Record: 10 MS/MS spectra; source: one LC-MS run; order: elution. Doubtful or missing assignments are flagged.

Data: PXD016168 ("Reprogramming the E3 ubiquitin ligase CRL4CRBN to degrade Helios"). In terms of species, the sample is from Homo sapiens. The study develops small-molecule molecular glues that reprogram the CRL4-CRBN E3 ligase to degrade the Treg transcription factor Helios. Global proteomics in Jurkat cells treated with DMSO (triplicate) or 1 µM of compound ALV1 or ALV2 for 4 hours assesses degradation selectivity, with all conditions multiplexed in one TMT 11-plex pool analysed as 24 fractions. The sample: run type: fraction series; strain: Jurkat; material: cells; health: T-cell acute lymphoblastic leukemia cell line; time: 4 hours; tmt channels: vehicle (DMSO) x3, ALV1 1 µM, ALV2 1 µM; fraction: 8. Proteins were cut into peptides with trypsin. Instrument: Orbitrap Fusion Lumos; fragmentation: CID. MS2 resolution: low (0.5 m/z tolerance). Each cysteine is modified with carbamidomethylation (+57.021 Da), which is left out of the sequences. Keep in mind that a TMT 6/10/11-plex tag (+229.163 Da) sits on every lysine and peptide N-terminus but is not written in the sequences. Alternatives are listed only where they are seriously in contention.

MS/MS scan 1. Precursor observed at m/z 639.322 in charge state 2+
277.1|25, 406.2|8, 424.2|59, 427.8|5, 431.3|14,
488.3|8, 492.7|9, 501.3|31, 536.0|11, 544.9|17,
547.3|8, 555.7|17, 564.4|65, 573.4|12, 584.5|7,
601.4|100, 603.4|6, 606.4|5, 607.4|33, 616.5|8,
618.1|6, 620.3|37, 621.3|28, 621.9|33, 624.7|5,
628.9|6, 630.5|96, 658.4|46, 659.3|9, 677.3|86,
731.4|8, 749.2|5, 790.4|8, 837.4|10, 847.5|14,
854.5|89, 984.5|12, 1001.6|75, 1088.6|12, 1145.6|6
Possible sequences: {"SNGLGPVM(ox)SGN": "99%"}
Assignments:
| m/z | ion |
|---|---|
| 277.1 | y3 |
| 406.2 | y4-18 |
| 424.2 | y4 |
| 431.3 | b2 |
| 488.3 | b3 |
| 573.4 | a4 |
| 584.5 | b4-17 |
| 601.4 | b4 |
| 620.3 | y6 |
| 630.5 | prec-18^2+ |
| 658.4 | b5 |
| 677.3 | y7 |
| 790.4 | y8 |
| 837.4 | b7-17 |
| 847.5 | y9 |
| 854.5 | b7 |
| 984.5 | b8-17 |
| 1001.6 | b8 |
| 1088.6 | b9 |
| 1145.6 | b10 |

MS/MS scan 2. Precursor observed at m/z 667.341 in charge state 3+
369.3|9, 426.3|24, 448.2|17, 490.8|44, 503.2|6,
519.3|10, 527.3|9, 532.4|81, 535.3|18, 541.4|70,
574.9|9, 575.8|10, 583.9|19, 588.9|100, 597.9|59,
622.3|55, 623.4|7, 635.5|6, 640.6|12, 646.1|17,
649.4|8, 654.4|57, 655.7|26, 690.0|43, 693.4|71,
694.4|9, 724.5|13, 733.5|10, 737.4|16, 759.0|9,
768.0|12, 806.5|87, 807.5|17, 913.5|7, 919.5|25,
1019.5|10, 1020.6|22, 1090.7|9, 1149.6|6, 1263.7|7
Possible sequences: {"WSPHNETILASSGTDR": "99%"}
Assignments:
| m/z | ion |
|---|---|
| 369.3 | b4^2+ |
| 426.3 | b5^2+ |
| 448.2 | y4 |
| 490.8 | b6^2+ |
| 503.2 | b2 |
| 535.3 | y5 |
| 541.4 | b7^2+ |
| 588.9 | b8-18^2+ |
| 597.9 | b8^2+ |
| 622.3 | y6 |
| 654.4 | b9^2+ |
| 690.0 | b10^2+ |
| 693.4 | y7 |
| 694.4 | y7 13C |
| 724.5 | b11-18^2+ |
| 733.5 | b11^2+ |
| 737.4 | b4 |
| 768.0 | b12-18^2+ |
| 806.5 | y8 |
| 807.5 | y8 13C |
| 913.5 | b15^2+ |
| 919.5 | y9 |
| 1020.6 | y10 |
| 1149.6 | y11 |
| 1263.7 | y12 |

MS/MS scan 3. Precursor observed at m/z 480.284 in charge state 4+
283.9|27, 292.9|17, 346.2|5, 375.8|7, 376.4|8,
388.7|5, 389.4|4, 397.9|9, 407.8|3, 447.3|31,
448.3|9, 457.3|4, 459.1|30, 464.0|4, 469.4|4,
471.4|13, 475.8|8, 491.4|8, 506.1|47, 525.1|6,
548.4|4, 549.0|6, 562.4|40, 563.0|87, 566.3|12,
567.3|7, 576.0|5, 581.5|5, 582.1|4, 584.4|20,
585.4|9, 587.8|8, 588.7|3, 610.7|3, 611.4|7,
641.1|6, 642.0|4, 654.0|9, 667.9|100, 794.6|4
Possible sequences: {"YKPYLPLHTNGR picked at isotope +1": "99%"}
Assignments:
| m/z | ion |
|---|---|
| 292.9 | y5^2+ |
| 346.2 | y3 |
| 375.8 | b2^2+ |
| 397.9 | y7^2+ |
| 447.3 | y4 |
| 448.3 | y4 13C |
| 506.1 | b4^2+ |
| 562.4 | b5^2+ |
| 566.3 | y5-18 |
| 584.4 | y5 or y10^2+ |
| 667.9 | b7^2+ |
| 794.6 | y7 |

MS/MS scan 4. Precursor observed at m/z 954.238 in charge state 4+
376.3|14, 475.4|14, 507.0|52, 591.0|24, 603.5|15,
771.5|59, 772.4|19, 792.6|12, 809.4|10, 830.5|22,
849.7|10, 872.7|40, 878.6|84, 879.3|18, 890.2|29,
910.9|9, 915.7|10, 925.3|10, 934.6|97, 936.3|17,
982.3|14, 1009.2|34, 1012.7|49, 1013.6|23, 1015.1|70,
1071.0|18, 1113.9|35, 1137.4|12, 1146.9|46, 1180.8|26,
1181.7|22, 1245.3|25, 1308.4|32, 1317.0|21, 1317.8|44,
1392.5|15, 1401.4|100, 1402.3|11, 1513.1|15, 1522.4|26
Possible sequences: {"SRPEAVSHPLNTVTEDM(ox)YTN(deam)GSPAPGSPAQVK picked at isotope +1": "80%", "SRPEAVSHPLN(deam)TVTEDM(ox)YTNGSPAPGSPAQVK picked at isotope +1": "10%"}
Assignments, taking the likeliest candidate:
| m/z | ion |
|---|---|
| 376.3 | y1 |
| 475.4 | y2 |
| 507.0 | y8^2+ |
| 591.0 | y10^2+ |
| 603.5 | y3 |
| 771.5 | y5 |
| 772.4 | y5 13C |
| 809.4 | b13^2+ |
| 830.5 | b20^3+ |
| 849.7 | b21^3+ |
| 878.6 | b22^3+ |
| 910.9 | b23^3+ |
| 915.7 | y7 |
| 934.6 | b24^3+ |
| 982.3 | b16^2+ |
| 1012.7 | y8 |
| 1013.6 | y8 13C |
| 1015.1 | b27^3+ |
| 1071.0 | b29^3+ |
| 1113.9 | b30^3+ |
| 1137.4 | b18^2+ |
| 1146.9 | b31^3+ |
| 1180.8 | y10 |
| 1181.7 | y10 13C |
| 1245.3 | b20^2+ |
| 1308.4 | b22-18^2+ |
| 1317.0 | b22^2+ |
| 1392.5 | b24-18^2+ |
| 1401.4 | b24^2+ |
| 1522.4 | y27^2+ |

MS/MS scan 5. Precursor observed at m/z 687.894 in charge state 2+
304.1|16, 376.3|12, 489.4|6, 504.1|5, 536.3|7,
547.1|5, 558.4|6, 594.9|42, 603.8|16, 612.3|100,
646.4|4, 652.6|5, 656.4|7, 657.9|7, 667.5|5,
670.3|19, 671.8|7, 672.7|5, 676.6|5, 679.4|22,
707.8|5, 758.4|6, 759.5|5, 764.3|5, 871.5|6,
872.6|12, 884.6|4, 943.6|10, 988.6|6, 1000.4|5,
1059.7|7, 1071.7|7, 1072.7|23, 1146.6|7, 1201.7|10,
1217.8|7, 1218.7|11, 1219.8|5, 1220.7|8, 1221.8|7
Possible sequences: {"SAGLSLLAEER": "55%"}
Assignments:
| m/z | ion |
|---|---|
| 304.1 | y2 |
| 504.1 | y4 |
| 558.4 | b4 |
| 758.4 | b6 |
| 871.5 | b7 |
| 1071.7 | b9 |

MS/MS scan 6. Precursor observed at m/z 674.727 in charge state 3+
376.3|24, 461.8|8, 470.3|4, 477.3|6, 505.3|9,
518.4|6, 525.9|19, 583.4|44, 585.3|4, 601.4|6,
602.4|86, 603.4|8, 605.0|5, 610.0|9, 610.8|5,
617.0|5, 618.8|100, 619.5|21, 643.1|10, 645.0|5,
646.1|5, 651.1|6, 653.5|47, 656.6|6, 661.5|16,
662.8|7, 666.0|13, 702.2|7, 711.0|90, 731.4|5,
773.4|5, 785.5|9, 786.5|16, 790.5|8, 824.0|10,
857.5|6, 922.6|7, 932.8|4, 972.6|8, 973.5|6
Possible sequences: {"SLLLEHQDAIAPEK": "99%"}
Assignments:
| m/z | ion |
|---|---|
| 376.3 | y1 |
| 461.8 | b6^2+ |
| 505.3 | y2 |
| 525.9 | b7^2+ |
| 583.4 | b8^2+ |
| 602.4 | y3 |
| 603.4 | y3 13C |
| 610.0 | b9-18^2+ |
| 618.8 | b9^2+ |
| 619.5 | y9^2+ |
| 656.6 | b4 |
| 711.0 | b11^2+ |
| 731.4 | y11-18^2+ |
| 785.5 | b5 |
| 786.5 | y5 |
| 824.0 | b13^2+ |
| 857.5 | y6 |
| 922.6 | b6 |
| 972.6 | y7 |

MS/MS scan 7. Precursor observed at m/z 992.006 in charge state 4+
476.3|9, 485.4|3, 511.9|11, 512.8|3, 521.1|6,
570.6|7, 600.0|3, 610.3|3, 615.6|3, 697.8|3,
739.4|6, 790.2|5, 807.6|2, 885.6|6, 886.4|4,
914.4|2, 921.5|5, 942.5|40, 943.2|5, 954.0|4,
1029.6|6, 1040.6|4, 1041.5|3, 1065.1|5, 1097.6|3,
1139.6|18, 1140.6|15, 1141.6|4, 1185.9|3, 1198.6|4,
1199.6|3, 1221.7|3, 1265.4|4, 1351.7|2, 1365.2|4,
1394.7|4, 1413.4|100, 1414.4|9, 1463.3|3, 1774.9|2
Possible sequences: {"EPPGEETAVPGAASAELASEAGVQQ(deam)QPLELRPGEYR picked at isotope +1": "30%", "EPPGEETAVPGAASAELASEAGVQ(deam)QQPLELRPGEYR picked at isotope +1": "25%", "EPPGEETAVPGAASAELASEAGVQQQ(deam)PLELRPGEYR picked at isotope +1": "25%", "EPPGEETAVPGAASAELASEAGVQQQPLELRPGEYR picked at isotope +2": "5%"}
A deamidated peptide is hard to tell from a heavier isotope of the unmodified one.
Assignments, taking the likeliest candidate:
| m/z | ion |
|---|---|
| 476.3 | b7-18^2+ |
| 511.9 | b8-18^2+ |
| 610.3 | b4 |
| 615.6 | y10^2+ |
| 739.4 | b5 |
| 921.5 | y16^2+ |
| 942.5 | y27^3+ |
| 954.0 | b18^2+ |
| 1029.6 | y18^2+ |
| 1040.6 | b8 |
| 1041.5 | b8 13C |
| 1065.1 | y19^2+ |
| 1097.6 | b21^2+ |
| 1139.6 | b9 |
| 1140.6 | b9 13C |
| 1221.7 | y22^2+ |
| 1265.4 | y23^2+ |
| 1413.4 | y27^2+ |

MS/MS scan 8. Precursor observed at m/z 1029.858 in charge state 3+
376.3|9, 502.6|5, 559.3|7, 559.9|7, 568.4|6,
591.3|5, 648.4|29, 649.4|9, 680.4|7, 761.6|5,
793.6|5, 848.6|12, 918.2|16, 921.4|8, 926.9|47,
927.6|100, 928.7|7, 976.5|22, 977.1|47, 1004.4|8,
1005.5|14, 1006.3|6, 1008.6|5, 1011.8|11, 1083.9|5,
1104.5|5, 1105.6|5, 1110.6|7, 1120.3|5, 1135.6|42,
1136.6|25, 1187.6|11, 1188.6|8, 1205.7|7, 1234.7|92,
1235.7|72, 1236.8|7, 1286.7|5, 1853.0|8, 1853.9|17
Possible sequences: {"GYDDLQTIVPTCQQQDFSIGSQK picked at isotope +1": "99%"}
Assignments:
| m/z | ion |
|---|---|
| 376.3 | y1 |
| 568.4 | b8^2+ |
| 591.3 | y3 |
| 648.4 | y4 |
| 649.4 | y4 13C |
| 680.4 | b4 |
| 761.6 | y5 |
| 793.6 | b5 |
| 848.6 | y6 |
| 918.2 | y14-18^2+ |
| 921.4 | b6 |
| 926.9 | y14^2+ |
| 976.5 | y15^2+ |
| 1004.4 | b7-18 |
| 1005.5 | b7-17 |
| 1006.3 | b7-17 13C |
| 1083.9 | y17^2+ |
| 1110.6 | y8 |
| 1120.3 | b17^2+ |
| 1135.6 | b8 |
| 1136.6 | b8 13C |
| 1234.7 | b9 |
| 1235.7 | b9 13C |
| 1853.0 | y14 |

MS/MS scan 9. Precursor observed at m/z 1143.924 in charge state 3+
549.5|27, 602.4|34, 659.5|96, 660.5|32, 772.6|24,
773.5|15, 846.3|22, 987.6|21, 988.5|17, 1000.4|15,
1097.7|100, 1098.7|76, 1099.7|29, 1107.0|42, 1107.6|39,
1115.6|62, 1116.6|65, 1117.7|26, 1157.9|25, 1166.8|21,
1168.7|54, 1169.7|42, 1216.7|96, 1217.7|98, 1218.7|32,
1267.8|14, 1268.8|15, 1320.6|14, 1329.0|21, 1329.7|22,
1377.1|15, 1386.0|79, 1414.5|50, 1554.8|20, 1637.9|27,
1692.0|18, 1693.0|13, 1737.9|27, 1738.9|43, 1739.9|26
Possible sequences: {"ETTQN(deam)ALQTPCYTPYYVAPEVLGPEK picked at isotope +1": "50%", "ETTQNALQTPCYTPYYVAPEVLGPEK picked at isotope +2": "15%", "ETTQNALQ(deam)TPCYTPYYVAPEVLGPEK picked at isotope +1": "10%", "ETTQ(deam)NALQTPCYTPYYVAPEVLGPEK picked at isotope +1": "10%"}
A deamidated peptide is hard to tell from a heavier isotope of the unmodified one.
Assignments, taking the likeliest candidate:
| m/z | ion |
|---|---|
| 549.5 | y8^2+ |
| 602.4 | y3 |
| 659.5 | y4 |
| 660.5 | y4 13C |
| 772.6 | y5 |
| 773.5 | y5 13C |
| 846.3 | y13^2+ |
| 1000.4 | b15^2+ |
| 1097.7 | y8 |
| 1098.7 | y8 13C |
| 1107.0 | y17^2+ |
| 1116.6 | b8 |
| 1117.7 | b8 13C |
| 1166.8 | b18^2+ |
| 1168.7 | y9 |
| 1169.7 | y9 13C |
| 1217.7 | b9 |
| 1218.7 | b9 13C |
| 1267.8 | y10 |
| 1268.8 | y20-18^2+ |
| 1329.0 | b21^2+ |
| 1386.0 | b22^2+ |
| 1414.5 | b23^2+ |
| 1637.9 | b12 |
| 1738.9 | b13 |
| 1739.9 | b13 13C |

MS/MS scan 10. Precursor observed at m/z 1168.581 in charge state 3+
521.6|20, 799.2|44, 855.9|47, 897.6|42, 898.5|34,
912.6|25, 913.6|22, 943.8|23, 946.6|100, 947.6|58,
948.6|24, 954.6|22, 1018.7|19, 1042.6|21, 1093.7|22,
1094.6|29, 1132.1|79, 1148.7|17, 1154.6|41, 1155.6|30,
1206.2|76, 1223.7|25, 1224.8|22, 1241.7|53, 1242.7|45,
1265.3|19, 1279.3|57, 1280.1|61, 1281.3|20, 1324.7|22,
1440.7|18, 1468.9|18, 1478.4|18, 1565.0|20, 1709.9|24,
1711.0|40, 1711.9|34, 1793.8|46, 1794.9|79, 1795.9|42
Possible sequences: {"HGFELVELSPEELPEEDDDFPESTGVK picked at isotope +1": "90%"}
Assignments:
| m/z | ion |
|---|---|
| 521.6 | b7^2+ |
| 799.2 | b12^2+ |
| 855.9 | b13^2+ |
| 897.6 | y14^2+ |
| 912.6 | b6 |
| 946.6 | y7 |
| 947.6 | y7 13C |
| 1018.7 | y16^2+ |
| 1093.7 | y8 |
| 1154.6 | b8 |
| 1155.6 | b8 13C |
| 1223.7 | b9-18 |
| 1224.8 | b9-18 13C |
| 1241.7 | b9 |
| 1242.7 | b9 13C |
| 1279.3 | b20^2+ |
| 1709.9 | b13 |
| 1793.8 | y14 |